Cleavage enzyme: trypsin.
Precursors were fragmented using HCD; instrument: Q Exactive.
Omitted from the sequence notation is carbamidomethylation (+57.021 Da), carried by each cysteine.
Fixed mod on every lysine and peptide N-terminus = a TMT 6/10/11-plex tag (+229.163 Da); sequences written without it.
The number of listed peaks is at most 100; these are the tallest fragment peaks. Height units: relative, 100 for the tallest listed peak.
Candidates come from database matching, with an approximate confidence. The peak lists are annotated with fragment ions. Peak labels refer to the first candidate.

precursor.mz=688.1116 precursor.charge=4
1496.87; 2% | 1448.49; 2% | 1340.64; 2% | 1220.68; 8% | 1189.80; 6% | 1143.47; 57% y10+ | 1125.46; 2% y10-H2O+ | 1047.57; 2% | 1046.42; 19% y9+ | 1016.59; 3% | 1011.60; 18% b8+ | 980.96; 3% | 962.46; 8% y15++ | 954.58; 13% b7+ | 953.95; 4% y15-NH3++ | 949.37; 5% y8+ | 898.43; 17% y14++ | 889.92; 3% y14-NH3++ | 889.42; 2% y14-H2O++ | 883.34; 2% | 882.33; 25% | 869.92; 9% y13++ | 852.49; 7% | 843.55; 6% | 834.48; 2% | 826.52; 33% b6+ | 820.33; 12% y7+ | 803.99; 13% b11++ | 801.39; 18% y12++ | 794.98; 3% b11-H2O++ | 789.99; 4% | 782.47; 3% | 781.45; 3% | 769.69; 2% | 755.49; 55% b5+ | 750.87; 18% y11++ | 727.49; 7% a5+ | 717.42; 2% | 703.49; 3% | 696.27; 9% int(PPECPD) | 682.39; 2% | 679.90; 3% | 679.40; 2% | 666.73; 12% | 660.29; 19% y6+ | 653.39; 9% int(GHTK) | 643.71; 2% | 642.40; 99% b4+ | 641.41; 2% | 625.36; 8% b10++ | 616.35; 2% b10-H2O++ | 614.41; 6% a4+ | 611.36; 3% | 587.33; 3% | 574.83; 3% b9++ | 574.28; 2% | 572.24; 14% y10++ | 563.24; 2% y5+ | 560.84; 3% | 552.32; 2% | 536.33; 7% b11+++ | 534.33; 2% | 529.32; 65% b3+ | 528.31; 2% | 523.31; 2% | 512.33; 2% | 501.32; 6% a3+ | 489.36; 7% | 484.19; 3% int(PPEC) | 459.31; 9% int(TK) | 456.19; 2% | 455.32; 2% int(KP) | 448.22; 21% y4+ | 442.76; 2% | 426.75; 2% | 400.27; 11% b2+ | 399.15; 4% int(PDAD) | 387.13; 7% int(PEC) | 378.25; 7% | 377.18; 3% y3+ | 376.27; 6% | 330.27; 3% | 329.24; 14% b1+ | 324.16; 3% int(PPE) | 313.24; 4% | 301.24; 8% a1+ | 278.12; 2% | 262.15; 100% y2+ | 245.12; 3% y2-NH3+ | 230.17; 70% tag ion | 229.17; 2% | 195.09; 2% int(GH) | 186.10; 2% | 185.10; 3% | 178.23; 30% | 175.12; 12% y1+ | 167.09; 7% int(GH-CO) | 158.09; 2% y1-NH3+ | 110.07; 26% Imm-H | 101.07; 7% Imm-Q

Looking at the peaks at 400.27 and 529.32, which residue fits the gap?
The separation is 129.05, consistent with glutamate (E) at residue mass 129.04.

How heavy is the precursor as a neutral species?
First m/z − 1.00728, then × 4: 2748.417 Da.

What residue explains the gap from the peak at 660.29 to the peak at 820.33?
The peaks are 160.04 apart, matching cysteine (C) with carbamidomethylation with residue mass 160.03.

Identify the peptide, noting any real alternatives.
VAELLAQGHTKPPECPDADSR (0.99)